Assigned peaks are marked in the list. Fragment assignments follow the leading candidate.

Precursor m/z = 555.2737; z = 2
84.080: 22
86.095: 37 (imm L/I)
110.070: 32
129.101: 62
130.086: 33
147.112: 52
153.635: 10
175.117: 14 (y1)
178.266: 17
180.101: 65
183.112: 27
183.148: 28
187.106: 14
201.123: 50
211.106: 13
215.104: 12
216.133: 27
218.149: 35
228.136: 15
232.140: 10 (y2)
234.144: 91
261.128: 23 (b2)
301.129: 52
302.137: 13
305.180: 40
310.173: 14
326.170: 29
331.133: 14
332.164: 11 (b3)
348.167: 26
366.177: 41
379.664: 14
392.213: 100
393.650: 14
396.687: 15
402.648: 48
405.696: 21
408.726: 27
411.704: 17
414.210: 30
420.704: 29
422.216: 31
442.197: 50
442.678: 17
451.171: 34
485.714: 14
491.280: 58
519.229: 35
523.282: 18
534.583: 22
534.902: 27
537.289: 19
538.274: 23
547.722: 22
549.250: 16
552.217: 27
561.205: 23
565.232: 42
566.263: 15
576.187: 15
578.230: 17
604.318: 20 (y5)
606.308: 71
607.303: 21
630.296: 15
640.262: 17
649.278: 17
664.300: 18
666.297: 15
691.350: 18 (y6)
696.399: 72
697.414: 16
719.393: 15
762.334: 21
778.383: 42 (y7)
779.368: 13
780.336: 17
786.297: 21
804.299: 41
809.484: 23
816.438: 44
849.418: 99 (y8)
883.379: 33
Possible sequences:
1. LM[Oxidation]ASSPQFGR	0.90
Mods: oxidation on M2
Chemical formula: C47H76N14O15S
Matched intensity: 11%
Bond coverage: 6 of 9

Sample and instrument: Conditions of this sample: organism: Saccharomyces cerevisiae. The protease used was trypsin. The method of fragmentation was HCD.